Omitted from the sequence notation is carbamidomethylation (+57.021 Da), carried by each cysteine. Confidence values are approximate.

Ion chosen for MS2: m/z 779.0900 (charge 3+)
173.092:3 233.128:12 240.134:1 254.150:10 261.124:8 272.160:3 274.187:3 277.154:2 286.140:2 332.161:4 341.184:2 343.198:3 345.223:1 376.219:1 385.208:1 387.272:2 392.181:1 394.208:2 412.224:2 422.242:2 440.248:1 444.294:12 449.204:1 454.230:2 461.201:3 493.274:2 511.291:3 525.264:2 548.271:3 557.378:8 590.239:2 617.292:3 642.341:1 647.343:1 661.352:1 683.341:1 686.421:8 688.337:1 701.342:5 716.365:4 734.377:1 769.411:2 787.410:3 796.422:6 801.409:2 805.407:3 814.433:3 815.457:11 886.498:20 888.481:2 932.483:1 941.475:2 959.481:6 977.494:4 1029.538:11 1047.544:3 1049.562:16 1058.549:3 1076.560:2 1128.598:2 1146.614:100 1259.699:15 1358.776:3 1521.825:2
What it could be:
  ATVASVGDLYVLPYAEELGLRV | 99%
PTMs: none; Elemental formula: C107H171N25O33; Intensity explained: 82%; Cleavages seen: 16 of 21; Protein: Cytochrome b-c1 complex subunit 2, mitochondrial (BJF96_g4910, A0A2J8D2Q4); Organism: Verticillium dahliae; Order taken from the database: A1-T2, S5-D8, R21-V22
Labelled peaks: y2 = 274.187, y3 = 387.272, y4 = 444.294, y5 = 557.378, y6 = 686.421, y7 = 815.457, y8 = 886.498, y9 = 1049.562, y10 = 1146.614, y11 = 1259.699, y12 = 1358.776, y13 = 1521.825, b2 = 173.092, b3 = 272.160, b4 = 343.198, b8 = 701.342, b9 = 814.433, b10 = 977.494, b11 = 1076.560, y10-H2O = 1128.598, b3-H2O = 254.150, b5-H2O = 412.224, b6-H2O = 511.291, b8-H2O = 683.341, b9-H2O = 796.422, b10-H2O = 959.481, b11-H2O = 1058.549, int. PY-CO = 233.128, int. PY = 261.124, int. LY = 277.154, int. GDL = 286.140, int. PYA = 332.161, int. VGDL = 385.208, int. DLY = 392.181, int. GDLY = 449.204, int. PYAE = 461.201

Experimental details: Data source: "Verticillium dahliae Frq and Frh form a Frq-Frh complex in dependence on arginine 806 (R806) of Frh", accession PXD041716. Species: Verticillium dahliae JR2. The sample: strain: JR2; material: mycelium; medium: simulated xylem medium; time: 2 days; extract: GFP pull-down eluate. Protease used: trypsin. Instrument of acquisition: Q Exactive HF. The peak lists were processed by MaxQuant, which moves fragments of known charge to their 1+ m/z.